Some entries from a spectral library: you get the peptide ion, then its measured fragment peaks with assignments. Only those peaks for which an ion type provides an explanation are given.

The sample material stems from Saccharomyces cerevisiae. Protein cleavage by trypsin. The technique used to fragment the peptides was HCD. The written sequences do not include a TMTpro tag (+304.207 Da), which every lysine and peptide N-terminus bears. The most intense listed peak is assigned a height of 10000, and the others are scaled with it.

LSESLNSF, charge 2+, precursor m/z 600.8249
120.081   1399 immonium F
166.086   2194 y(1)
202.082   1587 internal-NS
235.107   788 y(2)-H2O
253.118   2354 y(2)
305.214   977 intact tag
349.150   751 y(3)-H2O
350.134   838 y(3)-NH3
390.303   870 a(1)
418.298   3096 b(1)
505.330   1836 b(2)
606.378   739 a(3)
634.372   5122 b(3)
693.410   1243 a(4)
703.394   5332 b(4)-H2O
721.404   10000 b(4)
806.493   1509 a(5)
816.479   1015 b(5)-H2O
834.488   2742 b(5)
948.530   1833 b(6)
Confidence in the match: near certain, 99%